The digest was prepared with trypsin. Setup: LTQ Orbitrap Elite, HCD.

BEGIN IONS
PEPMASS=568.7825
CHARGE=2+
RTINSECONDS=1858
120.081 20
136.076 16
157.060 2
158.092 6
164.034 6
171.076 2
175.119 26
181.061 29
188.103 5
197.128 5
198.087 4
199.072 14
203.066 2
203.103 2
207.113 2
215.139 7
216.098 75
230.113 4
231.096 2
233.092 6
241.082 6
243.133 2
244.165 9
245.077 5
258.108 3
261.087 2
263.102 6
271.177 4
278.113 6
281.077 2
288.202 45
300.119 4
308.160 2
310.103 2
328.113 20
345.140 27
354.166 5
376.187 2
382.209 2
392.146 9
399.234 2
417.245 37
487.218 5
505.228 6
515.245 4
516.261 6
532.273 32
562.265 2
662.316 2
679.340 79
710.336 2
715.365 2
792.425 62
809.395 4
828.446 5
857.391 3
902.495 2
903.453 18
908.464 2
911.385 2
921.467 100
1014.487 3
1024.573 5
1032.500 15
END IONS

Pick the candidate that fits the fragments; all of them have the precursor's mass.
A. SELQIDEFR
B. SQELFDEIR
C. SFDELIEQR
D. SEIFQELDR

(B)
b and y ions matched in the spectrum: 2 for A, 9 for B, 1 for C and 2 for D.

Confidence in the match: 0.99
Peaks accounted for: y7 at 921.467 | y5 at 679.340 | b2 at 216.098 | y6 at 792.425 | y2 at 288.202 | y3 at 417.245 | y4 at 532.273 | b3 at 345.140 | y1 at 175.119 | b3-NH3 at 328.113 | immonium F at 120.081 | y7-H2O at 903.453 | y8-NH3 at 1032.500 | b2-NH3 at 199.072 | int. FDE at 392.146 | int. EL-CO at 215.139 | y8-H2O++ at 516.261 | y1-NH3 at 158.092 | int. FD at 263.102 | int. ELFD at 505.228 | a2 at 188.103 | int. DE at 245.077 | int. QE-CO at 230.113 | y4-NH3 at 515.245 | y2-NH3 at 271.177 | b2-H2O at 198.087 | int. QE at 258.108 | int. LFD at 376.187 | int. EL at 243.133 | y3-H2O at 399.234 | y5-NH3 at 662.316